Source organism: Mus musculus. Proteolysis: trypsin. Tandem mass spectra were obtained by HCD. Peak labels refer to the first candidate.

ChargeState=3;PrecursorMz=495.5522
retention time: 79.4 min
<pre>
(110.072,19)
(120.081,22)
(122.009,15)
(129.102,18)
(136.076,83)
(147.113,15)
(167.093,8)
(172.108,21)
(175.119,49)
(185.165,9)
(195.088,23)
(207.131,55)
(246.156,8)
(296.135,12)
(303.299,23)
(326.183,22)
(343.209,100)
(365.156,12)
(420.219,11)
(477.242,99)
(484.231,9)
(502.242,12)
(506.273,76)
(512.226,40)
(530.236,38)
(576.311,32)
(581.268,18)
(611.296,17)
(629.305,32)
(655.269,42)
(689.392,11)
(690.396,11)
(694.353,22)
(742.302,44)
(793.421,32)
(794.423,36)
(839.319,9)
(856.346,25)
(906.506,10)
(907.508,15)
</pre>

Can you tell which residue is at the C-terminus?
Arginine (R).

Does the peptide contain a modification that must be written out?
Yes. What should be reported: methylthio (MMTS) blocking on C9.

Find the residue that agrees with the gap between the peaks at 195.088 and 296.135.
Difference 101.047, in line with threonine (T) (residue mass 101.048).

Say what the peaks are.
175.119 = y1, 246.156 = y2, 343.209 = y3, 172.108 = y3++, 506.273 = y4, 655.269 = y5, 742.302 = y6, 856.346 = y7, 195.088 = b2, 296.135 = b3, 530.236 = b5, 629.305 = b6, 326.183 = y3-NH3, 839.319 = y7-NH3, 365.156 = b4-H2O, 512.226 = b5-H2O, 611.296 = b6-H2O, 167.093 = a2, 502.242 = a5, 110.072 = imm. H, 120.081 = imm. F, 136.076 = imm. Y

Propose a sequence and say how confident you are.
{"GHTSFVNSC[Methylthio]YPAR": 0.99}
Likely interfering peptide: SQIHDIVLVGGSTR [z=3] - 420.219 = y4, 477.242 = y5, 576.311 = y6, 581.268 = b5, 689.392 = y7, 694.353 = b6, 793.421 = b7, 906.506 = b8